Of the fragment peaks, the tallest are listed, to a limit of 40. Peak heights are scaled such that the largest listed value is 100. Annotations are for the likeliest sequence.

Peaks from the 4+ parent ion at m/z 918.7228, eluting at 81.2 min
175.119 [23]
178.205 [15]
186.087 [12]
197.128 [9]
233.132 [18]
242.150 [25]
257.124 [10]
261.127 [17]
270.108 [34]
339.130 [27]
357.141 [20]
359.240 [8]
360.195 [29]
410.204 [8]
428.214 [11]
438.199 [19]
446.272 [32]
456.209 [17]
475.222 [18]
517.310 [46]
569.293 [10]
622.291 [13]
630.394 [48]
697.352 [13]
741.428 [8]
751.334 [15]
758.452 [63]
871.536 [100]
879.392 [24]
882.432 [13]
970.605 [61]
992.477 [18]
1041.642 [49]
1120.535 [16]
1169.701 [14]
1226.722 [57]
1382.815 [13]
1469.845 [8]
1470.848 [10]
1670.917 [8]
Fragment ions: {"y8": 871.54, "y7": 758.45, "y9": 970.61, "y12": 1226.72, "y10": 1041.64, "y6": 630.39, "y5": 517.31, "internal PGD": 270.11, "y4": 446.27, "b3": 360.20, "internal QL": 242.15, "b7": 879.39, "y1": 175.12, "internal PGDS": 357.14, "b4": 475.22, "b8": 992.48, "a2": 233.13, "b2": 261.13, "internal PGDSV": 456.21, "b9": 1120.54, "b6": 751.33, "y11": 1169.70, "y14": 1382.82, "b5": 622.29, "internal NA": 186.09, "internal GQA": 257.12, "internal PGDSVI": 569.29, "y15+i": 1470.85, "b2-CH4SO": 197.13, "y3": 359.24, "y17": 1670.92, "y15": 1469.85, "y7-NH3": 741.43}
Match: M[Oxidation]LVDFEQLQPGDSVIQNASNSGVGQAVIQIASALR (firm)
Modified residues: oxidation on M1
Formula: C157H259N45O54S
Calculated monoisotopic mass: 3670.8625 Da
Precursor mass error: -0.1 ppm
Cleavages seen: 22 of 34
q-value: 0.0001
Taxon: Mus musculus
Observed mass: 3670.862 Da
Stretches of unproven order: M1-L2, P10-A18, S19-N20, G22-V23, A33-L34

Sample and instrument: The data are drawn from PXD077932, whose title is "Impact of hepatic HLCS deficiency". Species of origin: Mus musculus. Experimental condition: run type: fraction series; material: liver; genotype: Hlcs floxed; time: 24 h fasted; tmt mix: eGFP-injected control and iCre-injected Hlcs liver knockout; fraction: 7. The protein sample was treated with trypsin for digestion. Acquisition: HCD on Orbitrap Fusion Lumos.